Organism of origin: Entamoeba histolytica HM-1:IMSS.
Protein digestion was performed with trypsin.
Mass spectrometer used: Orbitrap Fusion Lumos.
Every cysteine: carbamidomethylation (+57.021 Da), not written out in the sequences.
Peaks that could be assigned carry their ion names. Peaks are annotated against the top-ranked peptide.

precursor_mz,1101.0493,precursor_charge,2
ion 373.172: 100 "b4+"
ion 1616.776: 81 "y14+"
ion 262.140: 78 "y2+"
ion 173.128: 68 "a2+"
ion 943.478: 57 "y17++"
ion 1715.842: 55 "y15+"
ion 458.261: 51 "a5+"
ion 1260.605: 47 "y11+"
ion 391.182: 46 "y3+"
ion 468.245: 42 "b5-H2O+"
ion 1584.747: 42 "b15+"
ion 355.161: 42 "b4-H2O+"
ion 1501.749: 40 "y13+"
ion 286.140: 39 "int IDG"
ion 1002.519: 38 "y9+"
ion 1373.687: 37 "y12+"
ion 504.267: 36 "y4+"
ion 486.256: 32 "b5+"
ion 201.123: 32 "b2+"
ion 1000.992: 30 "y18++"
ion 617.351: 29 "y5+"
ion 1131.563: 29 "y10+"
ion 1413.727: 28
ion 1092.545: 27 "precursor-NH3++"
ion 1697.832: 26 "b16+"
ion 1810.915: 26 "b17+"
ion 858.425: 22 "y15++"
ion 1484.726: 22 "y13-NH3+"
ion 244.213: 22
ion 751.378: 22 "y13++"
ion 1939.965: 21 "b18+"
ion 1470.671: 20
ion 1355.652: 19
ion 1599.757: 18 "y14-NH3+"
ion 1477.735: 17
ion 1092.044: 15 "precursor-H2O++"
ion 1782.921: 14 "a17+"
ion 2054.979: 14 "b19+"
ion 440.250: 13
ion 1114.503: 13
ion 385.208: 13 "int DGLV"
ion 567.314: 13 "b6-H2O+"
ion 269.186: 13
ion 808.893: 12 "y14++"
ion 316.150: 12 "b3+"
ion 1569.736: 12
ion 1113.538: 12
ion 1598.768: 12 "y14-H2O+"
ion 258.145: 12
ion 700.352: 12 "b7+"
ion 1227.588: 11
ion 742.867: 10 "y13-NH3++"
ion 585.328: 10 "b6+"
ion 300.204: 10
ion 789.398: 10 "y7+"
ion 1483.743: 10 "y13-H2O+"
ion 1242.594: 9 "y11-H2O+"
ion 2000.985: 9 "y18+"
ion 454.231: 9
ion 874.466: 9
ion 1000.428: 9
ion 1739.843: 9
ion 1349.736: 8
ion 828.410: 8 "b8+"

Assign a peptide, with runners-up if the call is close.
1. SIDGLVDQLEEGRGDIIEDK [99%]